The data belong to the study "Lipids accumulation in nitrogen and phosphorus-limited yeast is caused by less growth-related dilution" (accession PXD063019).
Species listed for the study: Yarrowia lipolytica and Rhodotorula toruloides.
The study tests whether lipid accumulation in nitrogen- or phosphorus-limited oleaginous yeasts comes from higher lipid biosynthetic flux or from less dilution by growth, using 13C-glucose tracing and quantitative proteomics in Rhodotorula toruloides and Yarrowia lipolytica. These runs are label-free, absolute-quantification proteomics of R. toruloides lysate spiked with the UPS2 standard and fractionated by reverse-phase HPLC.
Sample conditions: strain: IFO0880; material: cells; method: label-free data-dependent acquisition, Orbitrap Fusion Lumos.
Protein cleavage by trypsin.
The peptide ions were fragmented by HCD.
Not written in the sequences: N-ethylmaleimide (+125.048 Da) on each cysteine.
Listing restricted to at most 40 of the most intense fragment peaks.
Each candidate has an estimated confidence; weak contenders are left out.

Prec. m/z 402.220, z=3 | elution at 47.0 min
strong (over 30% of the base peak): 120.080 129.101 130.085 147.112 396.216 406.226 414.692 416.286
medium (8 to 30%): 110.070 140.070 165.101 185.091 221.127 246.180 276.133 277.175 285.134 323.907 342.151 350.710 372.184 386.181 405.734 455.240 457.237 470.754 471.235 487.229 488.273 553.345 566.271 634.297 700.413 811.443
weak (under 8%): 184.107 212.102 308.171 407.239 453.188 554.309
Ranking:
1. QTFQFHGIVK (0.99)
Modifications: none
Molecular formula: C57H85N15O14
Calculated mass: 1203.6400 Da
Explained intensity: 75%
Backbone bonds with an ion: 6 of 9
Neutral mass: 1203.638 Da
Fragment matches: 147.112 (y1); 246.180 (y2); 416.286 (y4); 553.345 (y5); 277.175 (y5^2); 700.413 (y6); 350.710 (y6^2); 488.273 (y8^2); 129.101 (y1-H2O); 130.085 (y1-NH3); 811.443 (y7-NH3); 406.226 (y7-NH3^2); 212.102 (b2-H2O); 487.229 (b4-H2O); 634.297 (b5-H2O); 386.181 (b6-H2O^2); 414.692 (b7-H2O^2); 471.235 (b8-H2O^2); 396.216 (prec-H2O^3); 276.133 (int(FQ)); 285.134 (int(FH)); 308.171 (int(HGI)); 407.239 (int(HGIV)); 455.240 (int(FHGI)); 110.070 (H immonium); 120.080 (F immonium)